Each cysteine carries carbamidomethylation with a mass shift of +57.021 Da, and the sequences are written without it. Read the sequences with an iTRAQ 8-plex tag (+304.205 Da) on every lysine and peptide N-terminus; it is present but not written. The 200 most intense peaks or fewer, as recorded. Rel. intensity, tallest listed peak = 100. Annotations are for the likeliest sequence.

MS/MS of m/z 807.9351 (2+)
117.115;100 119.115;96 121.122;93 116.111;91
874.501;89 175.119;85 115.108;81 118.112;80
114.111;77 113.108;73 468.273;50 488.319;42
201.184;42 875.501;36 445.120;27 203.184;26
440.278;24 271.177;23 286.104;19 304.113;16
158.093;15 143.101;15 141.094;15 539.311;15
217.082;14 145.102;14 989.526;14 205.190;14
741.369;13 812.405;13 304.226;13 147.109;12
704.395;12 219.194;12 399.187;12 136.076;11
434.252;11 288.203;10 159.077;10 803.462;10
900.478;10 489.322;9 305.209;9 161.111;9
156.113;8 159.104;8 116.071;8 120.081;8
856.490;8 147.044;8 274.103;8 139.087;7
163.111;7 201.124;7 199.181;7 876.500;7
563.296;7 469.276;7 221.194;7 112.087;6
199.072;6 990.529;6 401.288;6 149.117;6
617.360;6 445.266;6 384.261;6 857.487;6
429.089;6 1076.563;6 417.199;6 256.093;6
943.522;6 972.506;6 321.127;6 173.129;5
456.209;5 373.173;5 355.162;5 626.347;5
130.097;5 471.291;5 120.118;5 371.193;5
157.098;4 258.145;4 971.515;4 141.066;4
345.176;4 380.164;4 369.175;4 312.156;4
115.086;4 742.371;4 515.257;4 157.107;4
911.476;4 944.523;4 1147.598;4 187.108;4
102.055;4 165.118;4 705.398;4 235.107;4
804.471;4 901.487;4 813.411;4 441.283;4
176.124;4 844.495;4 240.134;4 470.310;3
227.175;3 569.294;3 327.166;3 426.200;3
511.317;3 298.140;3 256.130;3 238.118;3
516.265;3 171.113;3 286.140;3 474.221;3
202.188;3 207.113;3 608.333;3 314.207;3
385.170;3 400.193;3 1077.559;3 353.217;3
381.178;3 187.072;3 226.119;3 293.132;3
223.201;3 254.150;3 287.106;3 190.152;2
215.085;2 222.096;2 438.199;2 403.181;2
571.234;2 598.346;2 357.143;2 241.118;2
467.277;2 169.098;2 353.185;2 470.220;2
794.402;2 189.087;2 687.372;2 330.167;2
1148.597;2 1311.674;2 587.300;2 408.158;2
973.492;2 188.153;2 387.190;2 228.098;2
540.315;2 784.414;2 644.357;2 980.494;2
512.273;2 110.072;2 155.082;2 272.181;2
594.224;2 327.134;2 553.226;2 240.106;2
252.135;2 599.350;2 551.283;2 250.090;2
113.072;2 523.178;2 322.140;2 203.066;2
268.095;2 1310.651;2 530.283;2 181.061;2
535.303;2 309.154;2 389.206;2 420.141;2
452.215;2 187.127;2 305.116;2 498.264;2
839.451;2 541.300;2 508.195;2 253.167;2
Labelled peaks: y1 +R at 175.119, y2 +I at 288.203, y3 +L at 401.288, y4 +S at 488.319, y5 +E at 617.360, y6 +S at 704.395, y7 +V at 803.462, y8 +A at 874.501, y9 +N(+0.98) at 989.526, y10 +S at 1076.563, y11 +A at 1147.598, b1 +Y at 468.273, b2 +A at 539.311, b3 +S at 626.347, b4 +N(+0.98) at 741.369, b5 +A at 812.405, b6 +V at 911.476, y1-H2O at 157.107, y1-NH3 at 158.093, y2-NH3 at 271.177, y3-NH3 at 384.261, y4-H2O at 470.310, y4-NH3 at 471.291, y6-NH3 at 687.372, y8-H2O at 856.490, y9-H2O at 971.515, y9-NH3 at 972.506, b3-H2O at 608.333, b5-H2O at 794.402, b7-H2O at 980.494, b10-NH3 at 1310.651, a1 at 440.278, a2 at 511.317, a3 at 598.346, a5 at 784.414, internal-AS-H2O at 141.066, internal-AS at 159.077, internal-VS-H2O at 169.098, internal-AV at 171.113, internal-SL-CO at 173.129, internal-N(+0.98)A at 187.072, internal-VS at 187.108, internal-SE-CO at 189.087, internal-SE-H2O at 199.072, internal-LI-CO at 199.181, internal-SL at 201.124, internal-SN(+0.98) at 203.066, internal-SE at 217.082, internal-LI at 227.175, internal-AVS-H2O at 240.134, internal-ASN(+0.98)-H2O at 256.093, internal-AVS at 258.145, internal-ASN(+0.98) at 274.103, internal-SES-H2O at 286.104, internal-N(+0.98)AV at 286.140, internal-SES at 304.113, internal-ESL-H2O at 312.156, internal-SLI at 314.207, internal-ESL at 330.167, internal-SN(+0.98)AV at 373.173, internal-AVSE at 387.190, internal-VSES at 403.181, internal-SESL at 417.199, immonium E at 102.055, immonium R-NH3 at 112.087, immonium Y at 136.076, cleaved tag at 305.209, reporter ion at 113.108, reporter ion at 114.111, reporter ion at 115.108, reporter ion at 116.111, reporter ion at 117.115, reporter ion at 118.112, reporter ion at 119.115, reporter ion at 120.118, reporter ion at 121.122, y1 M+1 at 176.124, y2-NH3 M+1 at 272.181, internal-SES-H2O M+1 at 287.106, internal-SES M+1 at 305.116, a1 M+1 at 441.283, b1 M+1 at 469.276, y4 M+1 at 489.322, b2 M+1 at 540.315, a3 M+1 at 599.350, y6 M+1 at 705.398, b4 M+1 at 742.371, y7 M+1 at 804.471, b5 M+1 at 813.411, y8-H2O M+1 at 857.487, y8 M+1 at 875.501, y8 M+2 at 876.500, y9 M+1 at 990.529, y10 M+1 at 1077.559, y11 M+1 at 1148.597, b10-NH3 M+1 at 1311.674
Possible identities:
  YASN(+0.98)AVSESLIR 0.99
Mods: deamidation on N4; Formula: C63[13C]7H115N18[15N]O24; Monoisotopic mass: 1613.8568 Da; Precursor error: -0.7 ppm; Bond coverage: 11 of 11; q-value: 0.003; Measured neutral mass: 1613.856 Da

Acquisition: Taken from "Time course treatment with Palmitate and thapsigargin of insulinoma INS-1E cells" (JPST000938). Organism: Rattus rattus. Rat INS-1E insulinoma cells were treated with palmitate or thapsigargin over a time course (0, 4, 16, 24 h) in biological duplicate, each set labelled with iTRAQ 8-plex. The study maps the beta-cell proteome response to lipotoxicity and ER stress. Sample details: material: INS-1E insulinoma cells; strain: INS-1E. Digestion of the proteins employed trypsin. Acquisition details: instrument LTQ Orbitrap Velos, fragmentation HCD.